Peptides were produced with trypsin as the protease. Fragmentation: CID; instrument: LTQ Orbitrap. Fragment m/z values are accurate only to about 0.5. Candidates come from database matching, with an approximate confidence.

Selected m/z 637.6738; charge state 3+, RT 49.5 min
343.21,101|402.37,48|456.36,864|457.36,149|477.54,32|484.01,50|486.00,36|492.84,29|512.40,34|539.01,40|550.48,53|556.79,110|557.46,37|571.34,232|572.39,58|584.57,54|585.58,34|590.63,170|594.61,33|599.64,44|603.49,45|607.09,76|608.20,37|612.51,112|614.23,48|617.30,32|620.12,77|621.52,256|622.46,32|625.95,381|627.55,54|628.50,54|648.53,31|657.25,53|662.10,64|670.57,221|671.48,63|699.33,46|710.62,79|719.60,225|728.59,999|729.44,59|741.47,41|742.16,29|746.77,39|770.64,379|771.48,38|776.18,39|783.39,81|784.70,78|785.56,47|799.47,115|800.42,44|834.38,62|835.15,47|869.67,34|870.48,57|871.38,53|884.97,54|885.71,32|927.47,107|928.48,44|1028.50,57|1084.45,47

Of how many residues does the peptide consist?
19 amino acid residues.

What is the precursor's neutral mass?
1910.000 Da, where the mass equals 3 times (m/z − 1.00728).

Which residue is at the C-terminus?
Arginine, written R.

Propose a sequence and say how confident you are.
1. AATKGRNPSTGAEVDIPAR (prob. 99%)

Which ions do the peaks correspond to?
b15^2 728.59, y4 456.36, y15^2 770.64, b13^2 621.52, y5 571.34, b15-H2O^2 719.60, y6 or b14^2 670.57, y17^3 590.63, y4 13C 457.36, y7 799.47, b13-H2O^2 612.51, b12^2 or y16^3 556.79, y9 927.47, y3 343.21, y5 13C 572.39, y8 870.48, y10 1028.50, y17^2 884.97, b7 699.33, y7 13C 800.42, y9 13C 928.48, b10^2 492.84

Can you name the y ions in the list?
y3, y4, y5, y7, y8, y9, y10, y15 and y17.

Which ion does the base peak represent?
m/z 728.59 is assigned as b15^2, that is, the first 15 residues (AATKGRNPSTGAEVD), charge 2+.